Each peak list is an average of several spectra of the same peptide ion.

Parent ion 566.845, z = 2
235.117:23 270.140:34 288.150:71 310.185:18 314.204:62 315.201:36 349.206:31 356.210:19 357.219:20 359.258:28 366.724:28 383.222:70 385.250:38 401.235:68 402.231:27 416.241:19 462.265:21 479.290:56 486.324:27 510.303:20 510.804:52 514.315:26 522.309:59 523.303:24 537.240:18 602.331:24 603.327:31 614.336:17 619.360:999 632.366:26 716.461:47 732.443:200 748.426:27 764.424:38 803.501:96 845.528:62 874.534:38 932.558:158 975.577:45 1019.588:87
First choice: LSSLLPHIPR
Est. probability: 99%
Explained intensity: 75%
Residues the ladder does not order: I8-R10
Annotation: {"235.117": "int(PH)", "270.140": "b3-H2O", "288.150": "b3", "310.185": "y5++", "314.204": "int(SLL)", "366.724": "y6++", "383.222": "b4-H2O", "385.250": "y3", "401.235": "b4", "486.324": "a5", "510.303": "y9++", "514.315": "b5", "522.309": "y4", "602.331": "y5-NH3", "619.360": "y5", "732.443": "y6", "748.426": "b7", "845.528": "y7", "932.558": "y8", "1019.588": "y9"}

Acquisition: The analysed material came from Zea mays. MS/MS fragmentation: CID.